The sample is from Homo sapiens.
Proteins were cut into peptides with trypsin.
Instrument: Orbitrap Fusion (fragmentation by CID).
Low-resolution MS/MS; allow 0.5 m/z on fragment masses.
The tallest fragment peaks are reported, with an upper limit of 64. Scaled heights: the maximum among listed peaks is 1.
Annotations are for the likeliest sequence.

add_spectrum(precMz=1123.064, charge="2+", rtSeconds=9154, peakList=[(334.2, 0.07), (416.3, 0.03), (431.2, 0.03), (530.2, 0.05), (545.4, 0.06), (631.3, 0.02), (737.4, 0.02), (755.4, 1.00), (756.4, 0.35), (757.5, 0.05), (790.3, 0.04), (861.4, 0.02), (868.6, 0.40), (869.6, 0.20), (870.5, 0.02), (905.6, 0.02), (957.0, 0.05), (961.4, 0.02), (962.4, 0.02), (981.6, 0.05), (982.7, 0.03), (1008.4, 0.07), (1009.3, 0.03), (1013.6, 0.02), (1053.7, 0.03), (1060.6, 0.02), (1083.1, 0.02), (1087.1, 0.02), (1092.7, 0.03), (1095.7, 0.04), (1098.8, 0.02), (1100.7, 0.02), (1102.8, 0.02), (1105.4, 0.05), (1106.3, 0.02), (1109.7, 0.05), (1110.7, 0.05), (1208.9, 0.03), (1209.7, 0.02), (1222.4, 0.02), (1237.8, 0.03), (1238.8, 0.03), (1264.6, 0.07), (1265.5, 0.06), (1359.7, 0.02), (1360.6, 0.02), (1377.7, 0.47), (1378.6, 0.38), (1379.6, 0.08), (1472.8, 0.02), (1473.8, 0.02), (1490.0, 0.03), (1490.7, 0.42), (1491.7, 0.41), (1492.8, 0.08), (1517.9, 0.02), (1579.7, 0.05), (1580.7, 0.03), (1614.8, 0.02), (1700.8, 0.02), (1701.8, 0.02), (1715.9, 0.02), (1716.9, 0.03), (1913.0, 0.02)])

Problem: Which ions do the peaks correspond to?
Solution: y6 (755.4) | b12 (1377.7) | b13 (1490.7) | b13 isotope (1491.7) | y7 (868.6) | b12 isotope (1378.6) | y6 isotope (756.4) | y7 isotope (869.6) | b11 (1264.6) | b9 (1008.4) | b11 isotope (1265.5) | y4 (545.4) | y9 (1109.7) | y8 (981.6) | y9 isotope (1110.7) | b5 (530.2) | y10 (1237.8) | y10 isotope (1238.8) | y8 isotope (982.7) | y3 (416.3) | b4 (431.2) | y9-NH3 (1092.7) | b9 isotope (1009.3) | b13-NH3 (1473.8) | b15 isotope (1701.8) | b12-NH3 (1360.6) | b8 (861.4) | b15 (1700.8) | b12-H2O (1359.7) | y6-H2O (737.4) | b6 (631.3) | b13-H2O (1472.8)

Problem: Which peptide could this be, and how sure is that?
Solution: [Acetyl]-MDAAVTDDFQQILPIEQLR
Conf.: 99%
Other candidates: none

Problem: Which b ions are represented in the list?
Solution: b4, b5, b6, b8, b9, b11, b12, b13 and b15.

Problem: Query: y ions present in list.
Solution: y3, y4, y6, y7, y8, y9 and y10.

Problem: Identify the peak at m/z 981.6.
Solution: Ion y8 is the peak at m/z 981.6: the last 8 residues (ILPIEQLR), charge 1+.

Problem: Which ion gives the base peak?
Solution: The annotation at m/z 755.4 is y6, which stands for the last 6 residues (PIEQLR), charge 1+.